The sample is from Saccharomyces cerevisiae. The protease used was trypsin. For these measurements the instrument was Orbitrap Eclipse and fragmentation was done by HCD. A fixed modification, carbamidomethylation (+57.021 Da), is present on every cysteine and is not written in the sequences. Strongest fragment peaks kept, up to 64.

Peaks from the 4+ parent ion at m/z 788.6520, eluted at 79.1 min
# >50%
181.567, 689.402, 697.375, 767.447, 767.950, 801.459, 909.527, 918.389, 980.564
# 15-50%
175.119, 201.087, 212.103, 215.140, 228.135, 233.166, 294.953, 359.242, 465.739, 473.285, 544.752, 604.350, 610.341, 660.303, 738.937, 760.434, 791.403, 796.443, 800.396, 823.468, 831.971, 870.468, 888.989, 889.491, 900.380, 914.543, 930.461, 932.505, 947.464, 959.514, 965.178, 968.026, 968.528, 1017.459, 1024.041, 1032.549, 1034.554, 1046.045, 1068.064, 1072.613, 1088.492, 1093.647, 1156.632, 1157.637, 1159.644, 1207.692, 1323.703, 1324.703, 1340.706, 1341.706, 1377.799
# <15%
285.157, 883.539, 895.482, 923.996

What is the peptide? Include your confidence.
#1 LTGCVEEEVAEASNEGVK(+42.01)NLALVSHGGAIR: 0.99

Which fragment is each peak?
y1 (175.119), internal AE (201.087), b2 (215.140), internal NL (228.135), internal K(+42.01)N (285.157), y3 (359.242), y5 (473.285), y12(2+) (604.350), y6 (610.341), b6 (660.303), y13(2+) (689.402), y7 (697.375), y14(2+) (738.937), y15(2+) (767.447), y15(2+)+i (767.950), y8 (796.443), y16(2+) (831.971), y17(2+) (888.989), y17(2+)+i (889.491), b8-18 (900.380), y9 (909.527), b8 (918.389), y18-17(2+) (923.996), y18(2+) (932.505), y19-17(2+) (959.514), y19(2+) (968.026), y19(2+)+i (968.528), y10 (980.564), b9 (1017.459), y20-17(2+) (1024.041), y20(2+) (1032.549), y21(2+) (1068.064), b10 (1088.492), y11 (1093.647), y12 (1207.692), y13 (1377.799)

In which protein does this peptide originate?
Broad-specificity phosphatase YOR283W (YOR283W, Q12040), residues 142 to 171.